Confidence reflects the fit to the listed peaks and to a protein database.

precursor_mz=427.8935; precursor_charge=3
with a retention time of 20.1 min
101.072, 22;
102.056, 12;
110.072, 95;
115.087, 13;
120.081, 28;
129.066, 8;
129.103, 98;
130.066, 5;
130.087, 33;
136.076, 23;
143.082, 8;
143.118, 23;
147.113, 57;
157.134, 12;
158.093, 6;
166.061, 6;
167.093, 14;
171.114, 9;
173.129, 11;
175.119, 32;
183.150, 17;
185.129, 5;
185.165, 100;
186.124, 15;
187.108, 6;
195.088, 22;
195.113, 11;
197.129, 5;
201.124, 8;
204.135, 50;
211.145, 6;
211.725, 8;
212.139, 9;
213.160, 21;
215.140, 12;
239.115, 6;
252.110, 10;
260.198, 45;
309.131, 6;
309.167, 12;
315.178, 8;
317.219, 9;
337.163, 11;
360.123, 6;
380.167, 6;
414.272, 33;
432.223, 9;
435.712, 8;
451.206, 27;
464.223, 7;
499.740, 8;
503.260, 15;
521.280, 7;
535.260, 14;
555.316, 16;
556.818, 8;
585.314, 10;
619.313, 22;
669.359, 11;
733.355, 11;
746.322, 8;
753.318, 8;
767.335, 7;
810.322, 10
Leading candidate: LVAAGHNPM(+15.99)DIK, 0.70; or LVAAGHNPM(+15.99)DLK, 0.25
The I/L forms fit the peaks equally well.
Observed mass: 1280.659 Da
Peak labels under the best match: 110.072 imm(H) | 129.103 y1-H2O | 130.087 y1-NH3 | 147.113 y1 | 185.165 a2 | 213.160 b2 | 260.198 y2 | 309.131 int(GHN) | 337.163 int(AAGH) | 360.123 int(PM(+15.99)D) | 380.167 int(AGHN) | 432.223 y8-CH4SO²⁺ | 435.712 y7²⁺ | 464.223 y8²⁺ | 499.740 y9²⁺ | 503.260 y10-CH4SO²⁺ | 535.260 y10²⁺ | 555.316 y5-CH4SO | 619.313 y5 | 669.359 y6-CH4SO | 733.355 y6

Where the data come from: Digestion of the proteins employed trypsin. MS2 spectra: HCD, acquired on Q Exactive HF.